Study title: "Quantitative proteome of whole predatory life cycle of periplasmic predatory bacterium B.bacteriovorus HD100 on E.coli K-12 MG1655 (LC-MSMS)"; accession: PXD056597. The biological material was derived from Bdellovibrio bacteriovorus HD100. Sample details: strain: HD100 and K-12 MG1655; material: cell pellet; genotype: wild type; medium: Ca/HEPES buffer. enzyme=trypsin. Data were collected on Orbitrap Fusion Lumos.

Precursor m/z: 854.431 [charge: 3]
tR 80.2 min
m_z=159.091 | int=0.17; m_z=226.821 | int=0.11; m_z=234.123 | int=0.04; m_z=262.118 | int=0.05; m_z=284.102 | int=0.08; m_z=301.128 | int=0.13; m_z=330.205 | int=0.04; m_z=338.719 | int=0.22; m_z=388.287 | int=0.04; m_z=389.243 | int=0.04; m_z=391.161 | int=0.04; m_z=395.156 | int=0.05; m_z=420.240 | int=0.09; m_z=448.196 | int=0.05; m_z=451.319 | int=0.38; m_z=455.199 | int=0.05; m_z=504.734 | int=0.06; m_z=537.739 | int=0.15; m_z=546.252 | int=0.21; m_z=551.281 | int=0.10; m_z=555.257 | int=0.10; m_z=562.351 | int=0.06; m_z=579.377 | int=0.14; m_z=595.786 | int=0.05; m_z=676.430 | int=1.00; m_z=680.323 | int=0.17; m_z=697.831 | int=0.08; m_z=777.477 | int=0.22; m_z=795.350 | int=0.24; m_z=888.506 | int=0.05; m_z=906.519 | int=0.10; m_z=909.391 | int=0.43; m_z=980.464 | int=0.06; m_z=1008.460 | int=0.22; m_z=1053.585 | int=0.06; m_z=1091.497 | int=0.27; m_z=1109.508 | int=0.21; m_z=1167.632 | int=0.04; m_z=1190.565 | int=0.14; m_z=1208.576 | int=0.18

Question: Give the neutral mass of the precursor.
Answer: The neutral mass is 2560.271 Da, from (m/z − 1.00728) × 3.

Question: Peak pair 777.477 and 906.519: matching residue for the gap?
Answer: A gap of 129.042 fits glutamate (E), residue mass 129.043.

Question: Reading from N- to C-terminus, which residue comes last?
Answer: Lysine, i.e. K.

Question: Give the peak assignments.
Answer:
mz,ion
451.32,y_1+
579.38,y_2+
676.43,y_3+
338.72,y_3++
777.48,y_4+
389.24,y_4++
906.52,y_5+
1053.59,y_6+
1167.63,y_7+
420.24,b_1+
551.28,b_2+
680.32,b_3+
795.35,b_4+
909.39,b_5+
1008.46,b_6+
1109.51,b_7+
1208.58,b_8+
562.35,y_2-NH3+
330.21,y_3-NH3++
888.51,y_5-H2O+
1091.50,b_7-H2O+
1190.57,b_8-H2O+
980.46,a_6+
234.12,int(NF-CO)
262.12,int(NF)
301.13,int(WN)
391.16,int(NFE)
448.20,int(WNF)
159.09,imm. W

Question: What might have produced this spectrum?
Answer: [+304.2071]-DMEDNVTVWNFETPQK[+304.2071] (confidence 0.99)

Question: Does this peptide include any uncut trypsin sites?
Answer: No site was missed.

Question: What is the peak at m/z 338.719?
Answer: mz=338.719; ion=y_3++; description=the last 3 residues (PQK), charge 2+